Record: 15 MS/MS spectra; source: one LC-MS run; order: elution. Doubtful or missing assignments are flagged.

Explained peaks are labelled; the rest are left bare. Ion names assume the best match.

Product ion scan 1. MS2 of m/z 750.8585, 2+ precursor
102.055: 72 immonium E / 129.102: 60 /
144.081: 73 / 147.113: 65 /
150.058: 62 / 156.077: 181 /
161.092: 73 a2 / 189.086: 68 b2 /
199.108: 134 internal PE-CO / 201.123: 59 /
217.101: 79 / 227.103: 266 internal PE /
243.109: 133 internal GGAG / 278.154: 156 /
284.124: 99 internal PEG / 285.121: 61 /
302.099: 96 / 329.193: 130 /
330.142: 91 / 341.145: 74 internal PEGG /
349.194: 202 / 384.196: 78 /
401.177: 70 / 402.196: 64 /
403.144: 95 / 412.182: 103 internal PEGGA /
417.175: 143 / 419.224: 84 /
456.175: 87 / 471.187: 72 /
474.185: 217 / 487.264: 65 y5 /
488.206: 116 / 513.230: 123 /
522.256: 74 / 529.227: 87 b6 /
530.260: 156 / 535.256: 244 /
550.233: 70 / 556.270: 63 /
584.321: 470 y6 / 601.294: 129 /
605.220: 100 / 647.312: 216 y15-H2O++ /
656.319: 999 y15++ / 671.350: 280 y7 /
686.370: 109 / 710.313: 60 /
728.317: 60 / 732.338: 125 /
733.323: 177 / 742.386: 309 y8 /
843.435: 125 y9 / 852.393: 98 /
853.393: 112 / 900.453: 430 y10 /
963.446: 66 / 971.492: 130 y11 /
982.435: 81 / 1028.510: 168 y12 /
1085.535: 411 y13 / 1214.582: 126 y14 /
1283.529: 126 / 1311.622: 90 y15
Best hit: TSPEGGAGTASPPGGTR via the M+1 peak 0.99
Modified residues: none | Calculated mass: 1498.7012 Da | Source protein: Retinoblastoma-associated protein (RB1, Q90600)

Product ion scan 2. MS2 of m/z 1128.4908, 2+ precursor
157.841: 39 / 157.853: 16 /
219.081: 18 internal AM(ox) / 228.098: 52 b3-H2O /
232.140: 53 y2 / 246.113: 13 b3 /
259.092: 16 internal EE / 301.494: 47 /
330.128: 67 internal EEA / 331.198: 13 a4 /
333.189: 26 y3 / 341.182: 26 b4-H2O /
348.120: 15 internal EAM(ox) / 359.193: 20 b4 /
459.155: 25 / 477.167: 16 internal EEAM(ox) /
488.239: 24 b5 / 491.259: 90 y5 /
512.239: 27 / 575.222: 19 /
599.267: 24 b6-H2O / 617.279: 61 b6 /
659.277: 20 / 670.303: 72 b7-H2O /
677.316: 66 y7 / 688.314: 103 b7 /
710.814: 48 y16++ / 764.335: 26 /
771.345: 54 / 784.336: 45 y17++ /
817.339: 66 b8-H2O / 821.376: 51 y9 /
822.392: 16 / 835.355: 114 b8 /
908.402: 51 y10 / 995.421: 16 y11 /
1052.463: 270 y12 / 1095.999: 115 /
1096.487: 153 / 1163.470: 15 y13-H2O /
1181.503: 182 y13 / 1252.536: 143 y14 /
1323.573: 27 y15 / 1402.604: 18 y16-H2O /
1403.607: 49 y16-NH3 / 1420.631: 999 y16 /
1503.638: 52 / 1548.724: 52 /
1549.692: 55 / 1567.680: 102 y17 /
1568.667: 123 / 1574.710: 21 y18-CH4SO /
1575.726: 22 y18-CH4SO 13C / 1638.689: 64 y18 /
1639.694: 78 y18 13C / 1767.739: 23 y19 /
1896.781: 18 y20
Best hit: ASSIEEAM(ox)PAAEGSSGSGEGTTGR via the M+1 peak 0.99
Modified residues: oxidation on M8 | Calculated mass: 2253.9655 Da

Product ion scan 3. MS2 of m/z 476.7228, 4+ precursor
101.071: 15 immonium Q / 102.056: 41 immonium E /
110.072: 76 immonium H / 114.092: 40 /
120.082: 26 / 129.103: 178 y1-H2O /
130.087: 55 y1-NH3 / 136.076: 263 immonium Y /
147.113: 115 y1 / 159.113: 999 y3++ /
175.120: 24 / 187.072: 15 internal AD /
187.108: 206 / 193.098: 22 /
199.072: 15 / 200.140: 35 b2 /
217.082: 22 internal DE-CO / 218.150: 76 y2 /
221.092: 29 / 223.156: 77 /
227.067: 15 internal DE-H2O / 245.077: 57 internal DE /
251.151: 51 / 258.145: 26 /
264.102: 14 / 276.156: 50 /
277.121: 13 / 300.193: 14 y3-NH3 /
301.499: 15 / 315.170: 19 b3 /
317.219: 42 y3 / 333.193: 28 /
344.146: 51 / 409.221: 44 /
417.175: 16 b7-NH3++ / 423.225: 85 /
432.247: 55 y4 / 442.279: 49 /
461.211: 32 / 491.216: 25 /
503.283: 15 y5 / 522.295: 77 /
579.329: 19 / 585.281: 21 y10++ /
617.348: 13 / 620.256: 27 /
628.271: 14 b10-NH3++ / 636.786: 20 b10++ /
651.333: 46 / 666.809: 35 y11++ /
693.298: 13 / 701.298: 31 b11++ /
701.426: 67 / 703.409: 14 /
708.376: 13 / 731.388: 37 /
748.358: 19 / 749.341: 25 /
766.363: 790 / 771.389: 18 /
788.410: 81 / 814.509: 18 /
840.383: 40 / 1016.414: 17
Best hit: AKDEQYDH(cam)LDEADVAK 0.55 / AKDEQYDHLDE(cam)ADVAK 0.05 / AKDEQYDHLD(cam)EADVAK 0.05

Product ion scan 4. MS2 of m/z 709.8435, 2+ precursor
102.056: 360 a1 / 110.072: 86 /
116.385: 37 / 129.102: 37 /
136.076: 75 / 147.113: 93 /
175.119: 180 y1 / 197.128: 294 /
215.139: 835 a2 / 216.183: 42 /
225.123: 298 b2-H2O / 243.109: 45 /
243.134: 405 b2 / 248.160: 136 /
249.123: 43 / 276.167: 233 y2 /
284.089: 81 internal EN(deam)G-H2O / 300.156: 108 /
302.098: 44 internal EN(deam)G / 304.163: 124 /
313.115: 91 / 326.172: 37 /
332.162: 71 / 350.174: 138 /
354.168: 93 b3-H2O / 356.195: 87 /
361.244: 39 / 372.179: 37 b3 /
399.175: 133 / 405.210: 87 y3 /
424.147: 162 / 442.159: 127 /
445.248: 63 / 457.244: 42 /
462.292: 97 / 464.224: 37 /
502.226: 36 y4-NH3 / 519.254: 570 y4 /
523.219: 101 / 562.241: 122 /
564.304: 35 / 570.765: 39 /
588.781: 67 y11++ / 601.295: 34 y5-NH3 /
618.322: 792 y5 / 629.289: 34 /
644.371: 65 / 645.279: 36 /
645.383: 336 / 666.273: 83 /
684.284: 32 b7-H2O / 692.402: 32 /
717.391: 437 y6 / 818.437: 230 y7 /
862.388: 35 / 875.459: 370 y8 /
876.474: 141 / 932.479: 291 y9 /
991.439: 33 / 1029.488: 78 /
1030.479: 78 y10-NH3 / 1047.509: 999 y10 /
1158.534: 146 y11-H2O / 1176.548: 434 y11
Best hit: ELEN(deam)GGTVVNETR 0.90
Modified residues: deamidation on N4 | Calculated mass: 1417.6685 Da | Source protein: Glutamyl-tRNA(Gln) amidotransferase subunit B, mitochondrial (GATB, A0A8V0XY32)

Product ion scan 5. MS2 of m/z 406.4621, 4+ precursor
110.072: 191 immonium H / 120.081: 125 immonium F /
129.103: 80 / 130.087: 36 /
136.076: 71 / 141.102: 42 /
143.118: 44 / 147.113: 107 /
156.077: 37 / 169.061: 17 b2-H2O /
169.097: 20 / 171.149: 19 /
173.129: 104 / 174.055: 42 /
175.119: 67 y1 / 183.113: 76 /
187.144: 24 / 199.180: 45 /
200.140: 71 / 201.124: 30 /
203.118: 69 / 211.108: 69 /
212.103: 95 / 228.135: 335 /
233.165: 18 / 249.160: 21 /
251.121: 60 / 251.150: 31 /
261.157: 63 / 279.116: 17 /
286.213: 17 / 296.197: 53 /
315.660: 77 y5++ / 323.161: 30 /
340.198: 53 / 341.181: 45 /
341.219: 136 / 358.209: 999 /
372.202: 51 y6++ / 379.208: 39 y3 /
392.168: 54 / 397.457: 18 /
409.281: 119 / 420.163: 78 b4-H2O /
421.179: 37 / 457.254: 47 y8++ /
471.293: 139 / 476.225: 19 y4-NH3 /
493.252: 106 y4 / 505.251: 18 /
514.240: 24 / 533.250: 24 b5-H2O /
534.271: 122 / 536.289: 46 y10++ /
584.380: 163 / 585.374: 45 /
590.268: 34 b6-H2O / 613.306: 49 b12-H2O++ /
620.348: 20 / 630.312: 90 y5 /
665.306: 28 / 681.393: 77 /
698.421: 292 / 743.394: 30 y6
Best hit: EGNHLGTGLLHNGFR via the M+1 peak 0.99
Modified residues: none | Calculated mass: 1620.8121 Da | Source protein: Zinc finger protein 592 (ZNF592, A0A8V0ZMT9)

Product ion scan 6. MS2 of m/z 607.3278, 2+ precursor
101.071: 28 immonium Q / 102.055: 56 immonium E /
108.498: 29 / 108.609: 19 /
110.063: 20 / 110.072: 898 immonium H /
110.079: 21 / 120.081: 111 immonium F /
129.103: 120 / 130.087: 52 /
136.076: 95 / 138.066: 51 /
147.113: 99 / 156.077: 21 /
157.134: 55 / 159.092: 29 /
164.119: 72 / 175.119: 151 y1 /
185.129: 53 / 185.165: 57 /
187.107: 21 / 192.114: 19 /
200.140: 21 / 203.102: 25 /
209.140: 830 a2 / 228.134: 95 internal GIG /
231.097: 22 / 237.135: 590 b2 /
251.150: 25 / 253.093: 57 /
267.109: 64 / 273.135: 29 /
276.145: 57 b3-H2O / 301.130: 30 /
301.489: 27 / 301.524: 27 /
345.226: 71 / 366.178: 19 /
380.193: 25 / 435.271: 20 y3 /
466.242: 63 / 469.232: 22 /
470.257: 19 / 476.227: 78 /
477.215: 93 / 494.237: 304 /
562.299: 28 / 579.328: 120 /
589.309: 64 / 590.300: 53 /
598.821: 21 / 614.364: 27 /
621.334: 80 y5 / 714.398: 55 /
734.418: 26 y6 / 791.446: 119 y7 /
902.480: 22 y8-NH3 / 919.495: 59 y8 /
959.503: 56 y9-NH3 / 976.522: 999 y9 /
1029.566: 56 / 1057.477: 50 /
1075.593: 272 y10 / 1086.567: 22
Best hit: HVGQGIGEFIR via the M+1 peak 0.99
Modified residues: none | Calculated mass: 1211.6411 Da | Source protein: Chloride channel CLIC-like protein 1 (CLCC1, F1P073)

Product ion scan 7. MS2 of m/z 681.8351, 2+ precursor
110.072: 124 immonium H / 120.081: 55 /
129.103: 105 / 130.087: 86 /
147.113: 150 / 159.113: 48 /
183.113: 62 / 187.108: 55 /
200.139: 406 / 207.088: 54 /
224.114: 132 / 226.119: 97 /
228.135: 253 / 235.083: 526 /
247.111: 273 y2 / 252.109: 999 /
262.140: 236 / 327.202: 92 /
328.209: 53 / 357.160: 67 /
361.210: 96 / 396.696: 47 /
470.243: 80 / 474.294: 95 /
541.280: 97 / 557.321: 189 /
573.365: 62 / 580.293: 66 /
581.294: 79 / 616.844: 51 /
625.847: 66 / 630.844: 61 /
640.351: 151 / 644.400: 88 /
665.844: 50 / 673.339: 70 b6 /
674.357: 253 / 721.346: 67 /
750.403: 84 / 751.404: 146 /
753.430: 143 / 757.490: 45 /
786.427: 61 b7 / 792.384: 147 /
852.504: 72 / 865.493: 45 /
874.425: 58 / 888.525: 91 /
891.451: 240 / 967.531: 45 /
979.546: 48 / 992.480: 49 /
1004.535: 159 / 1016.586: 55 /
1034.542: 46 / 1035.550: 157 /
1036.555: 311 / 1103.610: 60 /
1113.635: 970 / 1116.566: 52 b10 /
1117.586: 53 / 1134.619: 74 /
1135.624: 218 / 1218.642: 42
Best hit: HHSTPLIVC(cam)APM 0.40

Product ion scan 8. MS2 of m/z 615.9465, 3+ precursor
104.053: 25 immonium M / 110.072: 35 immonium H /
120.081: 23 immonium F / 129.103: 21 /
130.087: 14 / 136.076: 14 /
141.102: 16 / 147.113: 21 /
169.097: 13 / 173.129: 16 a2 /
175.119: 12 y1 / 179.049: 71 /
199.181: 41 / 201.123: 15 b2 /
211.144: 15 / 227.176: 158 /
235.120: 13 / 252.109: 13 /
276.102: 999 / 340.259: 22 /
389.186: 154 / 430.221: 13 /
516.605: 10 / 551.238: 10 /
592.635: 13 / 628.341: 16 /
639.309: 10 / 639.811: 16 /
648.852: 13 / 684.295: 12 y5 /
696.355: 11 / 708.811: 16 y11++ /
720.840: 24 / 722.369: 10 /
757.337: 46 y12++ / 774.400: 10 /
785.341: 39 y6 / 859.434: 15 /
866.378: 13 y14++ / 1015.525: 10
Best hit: ISMPHEDHITAMC(cam)FR via the M+1 peak 0.90
Modified residues: carbamidomethylation on C13 | Calculated mass: 1843.8168 Da | Source protein: WD repeat domain 75 (WDR75, A0A8V0YHC2)

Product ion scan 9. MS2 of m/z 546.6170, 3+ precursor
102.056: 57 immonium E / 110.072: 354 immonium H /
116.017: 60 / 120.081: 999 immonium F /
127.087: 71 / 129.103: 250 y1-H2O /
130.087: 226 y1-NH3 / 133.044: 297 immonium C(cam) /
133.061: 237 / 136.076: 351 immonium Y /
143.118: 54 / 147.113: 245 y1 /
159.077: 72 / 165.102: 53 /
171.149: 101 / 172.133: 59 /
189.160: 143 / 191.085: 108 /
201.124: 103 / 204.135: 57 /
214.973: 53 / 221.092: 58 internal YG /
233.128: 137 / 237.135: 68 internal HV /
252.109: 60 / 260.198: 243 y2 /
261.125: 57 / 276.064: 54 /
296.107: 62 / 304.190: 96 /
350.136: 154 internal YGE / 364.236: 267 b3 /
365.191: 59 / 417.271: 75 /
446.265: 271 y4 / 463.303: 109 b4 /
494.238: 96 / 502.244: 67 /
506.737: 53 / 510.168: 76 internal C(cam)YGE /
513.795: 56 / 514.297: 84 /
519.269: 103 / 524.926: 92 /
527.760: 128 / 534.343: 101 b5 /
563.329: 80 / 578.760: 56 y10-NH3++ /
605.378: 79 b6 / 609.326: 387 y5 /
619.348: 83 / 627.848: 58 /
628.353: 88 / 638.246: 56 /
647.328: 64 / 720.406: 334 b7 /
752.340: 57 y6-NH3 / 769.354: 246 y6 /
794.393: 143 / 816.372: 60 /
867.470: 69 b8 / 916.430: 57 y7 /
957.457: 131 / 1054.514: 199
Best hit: LIHVAADFC(cam)YGEIK via the M+2 peak 0.90
Modified residues: carbamidomethylation on C9 | Calculated mass: 1634.8127 Da | Source protein: Leucine-rich repeat and WD repeat-containing protein 1 (LRWD1, A0A8V1AHE4)

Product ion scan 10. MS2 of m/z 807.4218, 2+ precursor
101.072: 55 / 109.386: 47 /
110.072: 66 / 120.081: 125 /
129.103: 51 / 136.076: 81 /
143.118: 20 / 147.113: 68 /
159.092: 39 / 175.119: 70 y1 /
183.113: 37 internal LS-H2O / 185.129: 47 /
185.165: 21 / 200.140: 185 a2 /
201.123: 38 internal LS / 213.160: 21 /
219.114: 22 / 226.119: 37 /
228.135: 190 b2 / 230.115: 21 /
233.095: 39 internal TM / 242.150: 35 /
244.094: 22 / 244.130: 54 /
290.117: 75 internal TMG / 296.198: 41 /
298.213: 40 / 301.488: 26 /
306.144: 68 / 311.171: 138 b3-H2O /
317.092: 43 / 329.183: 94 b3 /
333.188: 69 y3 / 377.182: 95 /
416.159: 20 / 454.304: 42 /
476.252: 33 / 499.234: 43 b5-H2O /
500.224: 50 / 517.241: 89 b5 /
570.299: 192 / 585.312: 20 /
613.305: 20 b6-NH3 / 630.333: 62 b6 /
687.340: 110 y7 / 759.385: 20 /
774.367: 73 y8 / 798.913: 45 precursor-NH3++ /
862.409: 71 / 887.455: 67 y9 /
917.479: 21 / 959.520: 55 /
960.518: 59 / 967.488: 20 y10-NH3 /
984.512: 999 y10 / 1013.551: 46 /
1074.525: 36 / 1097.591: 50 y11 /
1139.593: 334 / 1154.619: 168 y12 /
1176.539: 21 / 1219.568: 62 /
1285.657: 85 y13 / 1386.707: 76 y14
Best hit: NITMGLPLSPAADSAR 0.99
Modified residues: none | Calculated mass: 1612.8243 Da | Cleavage: one end was not made by the enzyme

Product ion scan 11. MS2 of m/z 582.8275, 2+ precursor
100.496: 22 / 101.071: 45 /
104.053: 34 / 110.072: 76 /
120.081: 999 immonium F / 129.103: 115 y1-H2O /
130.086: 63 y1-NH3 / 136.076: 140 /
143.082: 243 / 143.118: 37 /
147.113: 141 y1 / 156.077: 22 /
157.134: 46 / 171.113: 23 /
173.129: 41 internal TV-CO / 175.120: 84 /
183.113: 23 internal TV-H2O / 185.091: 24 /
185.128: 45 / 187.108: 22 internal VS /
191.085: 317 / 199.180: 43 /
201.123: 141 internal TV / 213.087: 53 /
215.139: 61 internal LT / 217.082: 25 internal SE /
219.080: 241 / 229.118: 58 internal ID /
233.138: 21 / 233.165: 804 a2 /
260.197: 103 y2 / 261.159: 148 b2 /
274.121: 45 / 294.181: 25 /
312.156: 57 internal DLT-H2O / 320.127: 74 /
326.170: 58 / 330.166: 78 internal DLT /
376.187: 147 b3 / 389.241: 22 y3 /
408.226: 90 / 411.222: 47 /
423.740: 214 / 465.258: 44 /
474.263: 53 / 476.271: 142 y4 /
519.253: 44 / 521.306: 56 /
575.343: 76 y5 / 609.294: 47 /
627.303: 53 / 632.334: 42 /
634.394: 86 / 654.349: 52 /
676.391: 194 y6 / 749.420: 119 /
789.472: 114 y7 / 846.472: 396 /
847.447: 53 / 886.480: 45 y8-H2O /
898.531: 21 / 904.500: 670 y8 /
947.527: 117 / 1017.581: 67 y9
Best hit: FIDLTVSELK 0.99
Modified residues: none | Calculated mass: 1163.6438 Da | Cleavage: one end was not made by the enzyme

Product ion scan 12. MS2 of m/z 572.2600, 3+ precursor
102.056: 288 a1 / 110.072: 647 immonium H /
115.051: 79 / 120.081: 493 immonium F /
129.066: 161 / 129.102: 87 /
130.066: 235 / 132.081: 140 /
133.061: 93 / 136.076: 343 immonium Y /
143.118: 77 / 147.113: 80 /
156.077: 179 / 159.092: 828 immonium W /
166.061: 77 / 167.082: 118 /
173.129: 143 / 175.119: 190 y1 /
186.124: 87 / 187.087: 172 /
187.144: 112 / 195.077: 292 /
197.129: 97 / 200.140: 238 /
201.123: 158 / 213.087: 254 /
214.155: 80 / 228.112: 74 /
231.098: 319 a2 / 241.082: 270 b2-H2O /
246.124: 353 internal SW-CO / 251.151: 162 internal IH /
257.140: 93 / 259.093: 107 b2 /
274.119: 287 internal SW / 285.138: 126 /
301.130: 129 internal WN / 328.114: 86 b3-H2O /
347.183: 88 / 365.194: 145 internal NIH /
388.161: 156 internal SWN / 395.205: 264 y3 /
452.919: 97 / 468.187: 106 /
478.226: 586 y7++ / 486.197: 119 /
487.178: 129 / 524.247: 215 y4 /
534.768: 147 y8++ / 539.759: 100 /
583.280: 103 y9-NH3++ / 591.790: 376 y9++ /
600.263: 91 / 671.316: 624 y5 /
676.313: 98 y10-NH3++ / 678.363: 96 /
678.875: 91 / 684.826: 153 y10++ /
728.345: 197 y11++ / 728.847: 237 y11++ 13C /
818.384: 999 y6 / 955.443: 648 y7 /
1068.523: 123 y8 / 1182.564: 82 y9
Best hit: EESWNIHFFEYGR via the M+1 peak 0.99
Modified residues: none | Calculated mass: 1712.7583 Da

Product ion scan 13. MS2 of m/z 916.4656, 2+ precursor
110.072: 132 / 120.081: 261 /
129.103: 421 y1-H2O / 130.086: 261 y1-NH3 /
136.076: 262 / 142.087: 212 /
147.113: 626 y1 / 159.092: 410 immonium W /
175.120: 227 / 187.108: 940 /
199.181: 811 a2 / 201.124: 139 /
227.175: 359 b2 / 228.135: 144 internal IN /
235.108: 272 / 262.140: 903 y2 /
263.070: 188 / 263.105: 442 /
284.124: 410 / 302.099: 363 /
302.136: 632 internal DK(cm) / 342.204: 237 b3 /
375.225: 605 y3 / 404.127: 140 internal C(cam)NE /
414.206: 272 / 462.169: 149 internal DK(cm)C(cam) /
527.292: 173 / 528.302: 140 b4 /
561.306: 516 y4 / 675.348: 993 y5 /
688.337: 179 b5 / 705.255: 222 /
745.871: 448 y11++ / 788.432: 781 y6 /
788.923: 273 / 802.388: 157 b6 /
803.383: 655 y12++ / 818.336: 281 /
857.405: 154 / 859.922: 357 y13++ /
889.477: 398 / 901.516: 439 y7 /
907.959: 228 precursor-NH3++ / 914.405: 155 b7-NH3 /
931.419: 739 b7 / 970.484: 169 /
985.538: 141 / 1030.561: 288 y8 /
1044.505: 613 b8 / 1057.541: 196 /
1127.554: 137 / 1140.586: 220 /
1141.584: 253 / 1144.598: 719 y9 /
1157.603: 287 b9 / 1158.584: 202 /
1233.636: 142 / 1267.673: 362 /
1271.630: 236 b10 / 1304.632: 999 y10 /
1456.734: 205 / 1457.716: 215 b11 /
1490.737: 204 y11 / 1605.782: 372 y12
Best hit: ILDK(cm)C(cam)NEIINWLDK 0.75

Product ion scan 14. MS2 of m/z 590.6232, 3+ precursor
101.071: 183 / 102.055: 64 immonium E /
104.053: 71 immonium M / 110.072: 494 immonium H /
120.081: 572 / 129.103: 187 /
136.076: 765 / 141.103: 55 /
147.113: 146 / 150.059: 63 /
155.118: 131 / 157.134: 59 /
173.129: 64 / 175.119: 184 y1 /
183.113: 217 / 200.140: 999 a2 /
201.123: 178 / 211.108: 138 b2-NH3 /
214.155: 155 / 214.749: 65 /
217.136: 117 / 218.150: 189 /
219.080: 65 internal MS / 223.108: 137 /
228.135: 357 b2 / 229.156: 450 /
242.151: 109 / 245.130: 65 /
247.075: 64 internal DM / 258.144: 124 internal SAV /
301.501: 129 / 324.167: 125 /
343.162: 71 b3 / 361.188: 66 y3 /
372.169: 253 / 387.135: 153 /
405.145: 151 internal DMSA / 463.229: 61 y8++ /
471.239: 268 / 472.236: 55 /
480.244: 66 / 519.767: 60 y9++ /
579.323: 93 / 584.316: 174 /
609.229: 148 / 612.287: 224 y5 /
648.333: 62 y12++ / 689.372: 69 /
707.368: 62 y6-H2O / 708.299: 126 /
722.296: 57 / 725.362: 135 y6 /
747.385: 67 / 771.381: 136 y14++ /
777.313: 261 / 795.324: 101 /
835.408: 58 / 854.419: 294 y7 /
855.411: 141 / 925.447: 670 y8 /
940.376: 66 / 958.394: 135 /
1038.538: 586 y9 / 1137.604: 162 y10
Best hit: NLDMSAVLAEINHADR via the M+1 peak 0.90
Modified residues: none | Calculated mass: 1767.8574 Da

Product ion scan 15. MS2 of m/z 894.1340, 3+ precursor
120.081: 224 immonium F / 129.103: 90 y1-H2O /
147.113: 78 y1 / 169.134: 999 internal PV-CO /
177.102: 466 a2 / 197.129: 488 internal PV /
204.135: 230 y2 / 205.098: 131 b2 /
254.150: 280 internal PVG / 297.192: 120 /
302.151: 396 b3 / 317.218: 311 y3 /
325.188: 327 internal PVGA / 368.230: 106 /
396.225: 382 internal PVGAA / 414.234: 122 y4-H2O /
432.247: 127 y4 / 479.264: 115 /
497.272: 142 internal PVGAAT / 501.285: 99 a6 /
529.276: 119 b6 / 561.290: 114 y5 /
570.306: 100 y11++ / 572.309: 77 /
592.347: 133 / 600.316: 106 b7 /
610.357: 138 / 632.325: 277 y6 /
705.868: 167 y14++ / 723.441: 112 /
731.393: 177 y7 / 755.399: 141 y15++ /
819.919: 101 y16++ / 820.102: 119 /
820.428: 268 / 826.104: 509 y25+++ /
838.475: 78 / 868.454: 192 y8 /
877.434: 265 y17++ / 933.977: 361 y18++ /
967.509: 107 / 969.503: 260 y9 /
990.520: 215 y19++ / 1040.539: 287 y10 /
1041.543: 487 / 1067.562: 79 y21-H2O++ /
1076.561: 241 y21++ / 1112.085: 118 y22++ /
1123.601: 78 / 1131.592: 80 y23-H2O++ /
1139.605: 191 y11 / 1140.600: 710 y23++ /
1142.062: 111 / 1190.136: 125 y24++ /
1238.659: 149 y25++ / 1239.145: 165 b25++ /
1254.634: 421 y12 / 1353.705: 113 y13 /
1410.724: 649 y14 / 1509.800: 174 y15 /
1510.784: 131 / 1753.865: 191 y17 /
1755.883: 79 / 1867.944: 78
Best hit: GFPVGAATLIDEVGVDVATHVAEDLGK 0.99
Modified residues: none | Calculated mass: 2679.3756 Da | Cleavage: one end was not made by the enzyme

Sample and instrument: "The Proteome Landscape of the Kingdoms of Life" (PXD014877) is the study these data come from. Conditions of this sample: organism: Gallus gallus; fraction: high-pH fraction 7. Peptides were generated by digestion with trypsin. Peptides were fragmented with HCD and the spectra were recorded on Q Exactive.